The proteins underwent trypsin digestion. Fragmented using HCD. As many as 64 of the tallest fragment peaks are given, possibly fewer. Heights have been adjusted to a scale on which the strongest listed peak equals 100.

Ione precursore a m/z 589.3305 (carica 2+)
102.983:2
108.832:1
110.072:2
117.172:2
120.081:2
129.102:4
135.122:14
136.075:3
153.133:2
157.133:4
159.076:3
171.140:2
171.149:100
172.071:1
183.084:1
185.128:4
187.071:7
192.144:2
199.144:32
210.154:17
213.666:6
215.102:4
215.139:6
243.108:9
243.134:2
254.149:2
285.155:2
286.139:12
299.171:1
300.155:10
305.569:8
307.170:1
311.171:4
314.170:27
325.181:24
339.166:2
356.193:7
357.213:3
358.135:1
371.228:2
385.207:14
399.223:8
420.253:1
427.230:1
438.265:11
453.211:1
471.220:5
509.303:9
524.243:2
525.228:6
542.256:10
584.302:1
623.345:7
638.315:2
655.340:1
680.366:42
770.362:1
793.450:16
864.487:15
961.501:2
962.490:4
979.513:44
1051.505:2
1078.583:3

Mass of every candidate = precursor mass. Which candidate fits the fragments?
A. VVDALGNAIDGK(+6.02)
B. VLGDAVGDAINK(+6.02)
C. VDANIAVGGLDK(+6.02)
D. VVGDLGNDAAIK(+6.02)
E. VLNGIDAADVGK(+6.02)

Best fit: A

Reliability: secure, 99%
Fragment matches: a2 at 171.149, y10 at 979.513, y7 at 680.366, b2 at 199.144, b3 at 314.170, y3 at 325.181, y2 at 210.154, y8 at 793.450, y9 at 864.487, y1-H2O at 135.122, b4 at 385.207, internal VDA at 286.139, y4 at 438.265, internal DAL at 300.155, internal GNA at 243.108, y5 at 509.303, internal VDAL at 399.223, internal ALGN at 356.193, y6 at 623.345, internal DA at 187.071, y10-NH3 at 962.490, internal AL-CO at 157.133, internal VD at 215.102, internal AL at 185.128, a4 at 357.213, y11 at 1078.583, internal DA-CO at 159.076, y1 at 153.133, y10-H2O at 961.501, y2-H2O at 192.144, internal LGN at 285.155, y4-H2O at 420.253, internal GN at 172.071, y3-H2O at 307.170, internal NAI at 299.171